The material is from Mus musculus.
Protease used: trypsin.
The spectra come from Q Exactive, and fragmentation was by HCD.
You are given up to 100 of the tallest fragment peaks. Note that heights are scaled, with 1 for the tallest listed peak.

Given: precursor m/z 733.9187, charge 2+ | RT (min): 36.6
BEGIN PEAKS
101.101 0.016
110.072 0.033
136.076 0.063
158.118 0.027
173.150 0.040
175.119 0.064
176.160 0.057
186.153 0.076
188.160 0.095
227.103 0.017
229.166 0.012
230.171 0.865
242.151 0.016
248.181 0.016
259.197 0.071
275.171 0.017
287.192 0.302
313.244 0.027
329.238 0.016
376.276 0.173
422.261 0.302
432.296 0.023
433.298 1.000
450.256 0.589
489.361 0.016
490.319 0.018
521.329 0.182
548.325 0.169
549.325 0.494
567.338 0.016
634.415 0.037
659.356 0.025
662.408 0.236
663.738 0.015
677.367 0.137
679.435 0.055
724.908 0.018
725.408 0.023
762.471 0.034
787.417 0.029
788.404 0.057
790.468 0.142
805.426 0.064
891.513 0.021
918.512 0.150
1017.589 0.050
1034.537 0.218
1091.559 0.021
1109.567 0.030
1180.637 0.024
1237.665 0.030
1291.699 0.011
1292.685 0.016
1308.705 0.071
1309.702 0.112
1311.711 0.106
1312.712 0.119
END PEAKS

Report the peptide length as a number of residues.
9 residues.

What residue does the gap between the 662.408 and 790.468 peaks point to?
The separation is 128.060, consistent with glutamine (Q) at residue mass 128.059.

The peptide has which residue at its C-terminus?
That is lysine (K).

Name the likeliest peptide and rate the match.
(+229.16)-GYVLQEDGK(+229.16) (99%)

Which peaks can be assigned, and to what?
433.298 [y2], 230.171 [intact tag], 450.256 [b2], 549.325 [b3], 287.192 [b1], 422.261 [a2], 662.408 [b4], 1034.537 [b7], 521.329 [a3], 376.276 [y1], 548.325 [y3], 918.512 [y6], 790.468 [b5], 677.367 [y4], 259.197 [a1], 805.426 [y5], 136.076 [imm. Y], 788.404 [y5-NH3], 634.415 [a4], 762.471 [a5], 787.417 [y5-H2O], 659.356 [y4-H2O], 1180.637 [y8], 725.408 [precursor-NH3²⁺], 1091.559 [b8], 724.908 [precursor-H2O²⁺], 242.151 [int(LQ)]